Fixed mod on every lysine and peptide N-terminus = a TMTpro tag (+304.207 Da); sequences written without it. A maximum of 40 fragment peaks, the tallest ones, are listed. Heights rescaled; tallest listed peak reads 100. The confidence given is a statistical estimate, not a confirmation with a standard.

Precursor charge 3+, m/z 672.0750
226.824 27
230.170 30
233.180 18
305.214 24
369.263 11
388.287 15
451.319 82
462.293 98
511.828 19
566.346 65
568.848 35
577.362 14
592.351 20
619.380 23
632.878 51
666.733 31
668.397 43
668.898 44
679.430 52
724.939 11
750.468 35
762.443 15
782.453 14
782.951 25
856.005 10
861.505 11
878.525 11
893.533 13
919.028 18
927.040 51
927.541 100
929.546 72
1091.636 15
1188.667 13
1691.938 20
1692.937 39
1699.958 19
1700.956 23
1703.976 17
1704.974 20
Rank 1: KADVNQALDK
Est. probability: 0.99
Modified residues: only the fixed ones
Formula: C70[13C]21H155N17[15N]6O26
Theoretical neutral mass: 2013.2040 Da
Error: -0.4 ppm
Share of listed intensity explained: 51%
Backbone bonds with an ion: 8 of 9
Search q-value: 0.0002
Source protein: Tetratricopeptide repeat protein (Bd0043, Q6MRN2)
Location: 100-109
Species: Bdellovibrio bacteriovorus
Residues whose order the peaks leave open: A2-D3
Assignments: 462.293 is b3(2+), 451.319 is y1, 566.346 is y2, 679.430 is y3, 632.878 is b6(2+), 668.898 is b7(2+) M+1, 668.397 is b7(2+), 568.848 is b5(2+), 750.468 is y4, 782.951 is b9(2+) M+1, 305.214 is intact tag, 511.828 is b4(2+), 1091.636 is y7, 782.453 is b9(2+), 861.505 is y5-NH3, 369.263 is b1(2+), 724.939 is b8(2+), 878.525 is y5

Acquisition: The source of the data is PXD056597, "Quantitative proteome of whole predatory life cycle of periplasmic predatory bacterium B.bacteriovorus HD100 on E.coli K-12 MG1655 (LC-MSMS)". Sample source (organism): Bdellovibrio bacteriovorus HD100. Experimental condition: strain: HD100 and K-12 MG1655; material: cell pellet; genotype: wild type; medium: Ca/HEPES buffer. Peptides were produced with trypsin as the protease. The instrument used was Orbitrap Fusion Lumos.